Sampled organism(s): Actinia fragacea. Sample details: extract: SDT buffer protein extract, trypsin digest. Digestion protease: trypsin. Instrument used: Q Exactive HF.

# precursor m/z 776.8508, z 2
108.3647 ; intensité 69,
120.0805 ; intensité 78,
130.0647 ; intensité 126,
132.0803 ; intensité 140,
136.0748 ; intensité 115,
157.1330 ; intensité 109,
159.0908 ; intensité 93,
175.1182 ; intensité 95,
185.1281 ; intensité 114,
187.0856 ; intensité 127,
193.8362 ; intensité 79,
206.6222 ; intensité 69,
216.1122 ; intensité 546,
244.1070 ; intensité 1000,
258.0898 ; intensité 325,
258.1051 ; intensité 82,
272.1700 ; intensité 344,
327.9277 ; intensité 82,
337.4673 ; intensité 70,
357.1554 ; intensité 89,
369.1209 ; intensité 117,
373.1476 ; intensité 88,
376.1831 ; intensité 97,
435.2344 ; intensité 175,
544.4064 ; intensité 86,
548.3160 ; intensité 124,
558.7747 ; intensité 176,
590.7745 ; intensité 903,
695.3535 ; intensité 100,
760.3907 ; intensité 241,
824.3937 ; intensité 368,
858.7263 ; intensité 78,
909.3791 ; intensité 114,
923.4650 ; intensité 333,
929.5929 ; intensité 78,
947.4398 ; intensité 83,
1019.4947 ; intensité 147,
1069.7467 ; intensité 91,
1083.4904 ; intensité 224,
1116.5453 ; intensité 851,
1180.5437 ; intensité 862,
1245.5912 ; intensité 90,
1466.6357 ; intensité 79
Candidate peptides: {"GWEPC(+57.02)VEM(+15.99)LYPR": "99%"}
Elemental formula: C69H101N17O20S2; Calculated mass: 1551.6850 Da; Mass error: +1.3 ppm; Share of listed intensity explained: 79%; Bonds covered: 10 of 11; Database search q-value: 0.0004; Precursor neutral mass: 1551.687 Da
Fragment ions:
136.0748 → immonium Y
159.0908 → immonium W
175.1182 → y_1
216.1122 → a_2
244.1070 → b_2
258.0898 → internal PC(+57.02)
272.1700 → y_2
357.1554 → internal PC(+57.02)V
373.1476 → b_3
435.2344 → y_3
548.3160 → y_4
558.7747 → y_9-CH4SO++
590.7745 → y_9++
695.3535 → y_5
760.3907 → y_6-CH4SO
824.3937 → y_6
923.4650 → y_7
1019.4947 → y_8-CH4SO
1083.4904 → y_8
1116.5453 → y_9-CH4SO
1180.5437 → y_9
1245.5912 → y_10-CH4SO